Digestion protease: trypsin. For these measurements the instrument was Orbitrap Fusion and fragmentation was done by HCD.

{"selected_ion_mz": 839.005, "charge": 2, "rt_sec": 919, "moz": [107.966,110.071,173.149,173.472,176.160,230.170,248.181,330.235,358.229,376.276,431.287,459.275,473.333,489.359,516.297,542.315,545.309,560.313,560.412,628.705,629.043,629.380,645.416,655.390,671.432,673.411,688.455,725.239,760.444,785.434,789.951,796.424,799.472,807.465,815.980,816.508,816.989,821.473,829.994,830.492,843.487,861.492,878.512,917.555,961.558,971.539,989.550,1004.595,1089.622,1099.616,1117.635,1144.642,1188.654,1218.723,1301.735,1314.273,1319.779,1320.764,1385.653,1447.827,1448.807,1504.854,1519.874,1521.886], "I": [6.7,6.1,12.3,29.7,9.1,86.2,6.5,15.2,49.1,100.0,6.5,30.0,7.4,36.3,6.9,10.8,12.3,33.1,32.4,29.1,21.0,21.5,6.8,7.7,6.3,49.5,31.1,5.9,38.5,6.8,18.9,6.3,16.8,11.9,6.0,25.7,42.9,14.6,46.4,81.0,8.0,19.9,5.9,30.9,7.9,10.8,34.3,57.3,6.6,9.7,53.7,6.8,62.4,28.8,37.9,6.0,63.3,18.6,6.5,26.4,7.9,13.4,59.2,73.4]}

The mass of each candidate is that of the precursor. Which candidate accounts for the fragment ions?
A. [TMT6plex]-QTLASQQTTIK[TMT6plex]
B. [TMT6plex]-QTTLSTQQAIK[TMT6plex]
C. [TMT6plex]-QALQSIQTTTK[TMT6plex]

[TMT6plex]-QTTLSTQQAIK[TMT6plex] (B). Number of matched b and y ions: 8 for A, 16 for B and 6 for C.

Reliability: confident, 99%
Matched peaks:
y1+: 376.276
y2+: 489.359
y4+: 688.455
y5+: 816.508
y6+: 917.555
y7+: 1004.595
y9+: 1218.723
y10+: 1319.779
b1+: 358.229
b2+: 459.275
b4+: 673.411
b5+: 760.444
b6+: 861.492
b7+: 989.550
b9+: 1188.654
b10+: 1301.735
y4-NH3+: 671.432
y5-NH3+: 799.472
b3-H2O+: 542.315
b4-H2O+: 655.390
b6-H2O+: 843.487
b7-H2O+: 971.539
b8-H2O+: 1099.616
a1+: 330.235
a2+: 431.287
a4+: 645.416
a7+: 961.558
precursor-H2O++: 829.994
precursor-NH3++: 830.492
cleaved tag: 230.170